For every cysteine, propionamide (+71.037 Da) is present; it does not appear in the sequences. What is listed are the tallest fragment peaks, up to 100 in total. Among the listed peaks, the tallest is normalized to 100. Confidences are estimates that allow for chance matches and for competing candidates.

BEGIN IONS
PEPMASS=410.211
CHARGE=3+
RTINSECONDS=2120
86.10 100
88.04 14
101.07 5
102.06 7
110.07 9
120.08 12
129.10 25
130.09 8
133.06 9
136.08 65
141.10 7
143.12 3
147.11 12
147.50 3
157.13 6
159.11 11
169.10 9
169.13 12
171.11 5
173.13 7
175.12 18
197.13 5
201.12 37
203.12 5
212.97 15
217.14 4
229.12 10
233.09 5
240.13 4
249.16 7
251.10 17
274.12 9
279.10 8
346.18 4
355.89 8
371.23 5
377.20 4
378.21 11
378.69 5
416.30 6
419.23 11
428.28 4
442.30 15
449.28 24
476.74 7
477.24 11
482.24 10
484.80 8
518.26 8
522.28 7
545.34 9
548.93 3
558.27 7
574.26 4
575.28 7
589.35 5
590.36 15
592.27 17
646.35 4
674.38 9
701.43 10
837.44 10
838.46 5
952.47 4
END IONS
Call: IYDYEELRK
Probability: 0.99
Lower-ranked matches: n/a
Molecular formula: C56H85N13O18; Calculated monoisotopic mass: 1227.6136 Da; Intensity explained: 41%; Backbone bonds with an ion: 7 of 8; Protein match: Caspase-8 (CASP8, Q2LGB8); Taxon: Bos taurus; Observed mass: 1227.611 Da; Residues whose order the peaks leave open: L7-R8
Ions assigned: imm(L/I) 86.10, imm(D) 88.04, imm(E) 102.06, y1-H2O 129.10, y1-NH3 130.09, imm(Y) 136.08, y1 147.11, a2 249.16, y3 416.30, y6^2+ 419.23, y7^2+ 476.74, y4 545.34, y8^2+ 558.27, y5 674.38, y6 837.44, y7 952.47

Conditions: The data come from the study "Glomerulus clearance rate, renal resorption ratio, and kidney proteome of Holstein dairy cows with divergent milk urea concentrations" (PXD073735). Taxonomy: Bos taurus. The sample: strain: German Holstein; material: kidney cortex and medulla; medium: total mixed ration, 15% crude protein. The protease used was trypsin. The mass spectrometer was Q Exactive HF.